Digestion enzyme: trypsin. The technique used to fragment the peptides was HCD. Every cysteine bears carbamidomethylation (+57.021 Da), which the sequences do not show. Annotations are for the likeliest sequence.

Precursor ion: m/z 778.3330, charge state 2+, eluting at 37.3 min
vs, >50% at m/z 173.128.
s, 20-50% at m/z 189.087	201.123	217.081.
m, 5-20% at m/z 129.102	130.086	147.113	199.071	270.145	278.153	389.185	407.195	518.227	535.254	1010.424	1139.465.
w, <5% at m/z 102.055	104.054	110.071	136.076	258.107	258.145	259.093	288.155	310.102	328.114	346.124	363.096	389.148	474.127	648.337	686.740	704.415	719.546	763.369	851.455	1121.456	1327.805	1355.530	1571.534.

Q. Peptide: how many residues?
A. A total of 13 residues.

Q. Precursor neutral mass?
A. 1554.651 Da, the result of (m/z minus 1.00728) times 2.

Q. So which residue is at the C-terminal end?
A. K, that is, lysine.

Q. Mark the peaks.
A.
- 102.055: Imm-E
- 104.054: Imm-M
- 129.102: y1-H2O
- 130.086: y1-NH3
- 147.113: y1
- 173.128: a2
- 189.087: int SE-CO
- 199.071: int SE-H2O
- 201.123: b2
- 217.081: int SE
- 258.107: int QE
- 259.093: int EE
- 270.145: b3-H2O
- 278.153: y2
- 288.155: b3
- 328.114: int SEE-H2O
- 346.124: int SEE
- 363.096: int SCD
- 389.148: int CDL
- 389.185: y3-H2O
- 407.195: y3
- 518.227: y4-NH3
- 535.254: y4
- 648.337: y5
- 763.369: y6
- 1010.424: y8
- 1121.456: y9-H2O
- 1139.465: y9

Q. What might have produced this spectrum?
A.
- SLSEESCDLQEMK	99%

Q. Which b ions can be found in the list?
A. b2 and b3.

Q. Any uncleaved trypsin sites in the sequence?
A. No.

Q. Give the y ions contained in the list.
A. y1, y2, y3, y4, y5, y6, y8 and y9.